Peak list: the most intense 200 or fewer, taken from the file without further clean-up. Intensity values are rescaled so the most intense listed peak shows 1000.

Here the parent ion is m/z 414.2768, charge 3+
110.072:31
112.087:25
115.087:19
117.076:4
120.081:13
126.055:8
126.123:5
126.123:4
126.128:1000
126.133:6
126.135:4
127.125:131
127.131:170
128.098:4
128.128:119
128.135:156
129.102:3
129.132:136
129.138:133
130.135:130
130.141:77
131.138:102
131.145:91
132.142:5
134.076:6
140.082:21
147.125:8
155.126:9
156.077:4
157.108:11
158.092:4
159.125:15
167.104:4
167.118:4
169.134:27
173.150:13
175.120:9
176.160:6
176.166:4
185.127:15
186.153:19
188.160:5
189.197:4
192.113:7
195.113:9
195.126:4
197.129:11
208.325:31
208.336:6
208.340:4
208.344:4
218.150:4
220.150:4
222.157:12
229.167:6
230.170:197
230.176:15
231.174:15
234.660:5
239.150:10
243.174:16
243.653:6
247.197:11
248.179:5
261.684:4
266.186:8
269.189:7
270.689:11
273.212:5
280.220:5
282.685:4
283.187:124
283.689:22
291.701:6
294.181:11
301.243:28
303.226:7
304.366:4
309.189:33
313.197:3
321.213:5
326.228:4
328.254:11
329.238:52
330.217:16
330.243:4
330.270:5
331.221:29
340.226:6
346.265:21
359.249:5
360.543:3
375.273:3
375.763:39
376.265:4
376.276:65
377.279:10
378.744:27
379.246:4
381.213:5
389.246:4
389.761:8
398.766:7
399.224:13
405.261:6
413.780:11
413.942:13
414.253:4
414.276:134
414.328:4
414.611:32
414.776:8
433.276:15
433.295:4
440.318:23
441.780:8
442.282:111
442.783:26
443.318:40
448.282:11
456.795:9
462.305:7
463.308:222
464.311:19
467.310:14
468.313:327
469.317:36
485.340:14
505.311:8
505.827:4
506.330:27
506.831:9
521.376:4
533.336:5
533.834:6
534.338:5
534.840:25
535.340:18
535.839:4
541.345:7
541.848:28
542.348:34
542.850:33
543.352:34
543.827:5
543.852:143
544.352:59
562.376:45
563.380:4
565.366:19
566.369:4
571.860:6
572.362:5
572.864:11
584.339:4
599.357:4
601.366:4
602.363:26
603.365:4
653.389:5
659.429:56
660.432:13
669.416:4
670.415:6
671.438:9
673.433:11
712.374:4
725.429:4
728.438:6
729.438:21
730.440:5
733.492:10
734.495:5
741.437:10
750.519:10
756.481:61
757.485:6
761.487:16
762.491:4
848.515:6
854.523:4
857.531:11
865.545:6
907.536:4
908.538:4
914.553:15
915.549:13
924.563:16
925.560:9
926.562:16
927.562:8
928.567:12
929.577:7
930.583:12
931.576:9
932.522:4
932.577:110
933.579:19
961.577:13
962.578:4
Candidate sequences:
1) [TMT6plex]-VRPPVSK[TMT6plex]: 98%
Share of listed intensity explained: 70%
Backbone bonds with an ion: 6 of 6
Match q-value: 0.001
Source protein: ATP-dependent 6-phosphofructokinase, muscle type (PFKM, P08237)
Protein's organism: Homo sapiens
Termini: one end was not made by the enzyme
Order not shown by the fragments: none
Fragment ions:
112.087: R-NH3 immonium
126.123: tag reporter
126.123: tag reporter
126.128: tag reporter
126.133: tag reporter
126.135: tag reporter
127.125: tag reporter
127.131: tag reporter
128.128: tag reporter
128.135: tag reporter
129.132: tag reporter
129.138: tag reporter
130.135: tag reporter
130.141: tag reporter
131.138: tag reporter
131.145: tag reporter
132.142: tag reporter iso1
167.118: internal PP-CO
169.134: internal PV-CO
195.113: internal PP
197.129: internal PV
230.170: intact tag
231.174: intact tag iso1
234.660: b2-NH3++
243.174: b2++
283.187: b3-NH3++
283.689: b3-NH3++ iso1
291.701: b3++
294.181: internal PPV
301.243: a1
321.213: y4-H2O++
329.238: b1
330.217: y4++
330.243: b1 iso1
331.221: b4-H2O++
340.226: b4++
359.249: y1-NH3
376.276: y1
377.279: y1 iso1
378.744: y5++
379.246: y5++ iso1
381.213: internal PPVS
389.761: b5++
414.276: precursor+++
414.611: precursor+++ iso1
433.276: b6++
448.282: y6-NH3++
456.795: y6++
463.308: y2
464.311: y2 iso1
468.313: b2-NH3
469.317: b2-NH3 iso1
485.340: b2
562.376: y3
563.380: y3 iso1
565.366: b3-NH3
566.369: b3-NH3 iso1
659.429: y4
660.432: y4 iso1
756.481: y5
757.485: y5 iso1
761.487: b5-NH3
762.491: b5-NH3 iso1
848.515: b6-NH3
865.545: b6

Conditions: In terms of species, the sample is from Homo sapiens. Conditions of this sample: run type: fraction series; material: cells; fraction: 7. Proteins were digested with trypsin. Spectra were recorded on Q Exactive HF using HCD fragmentation.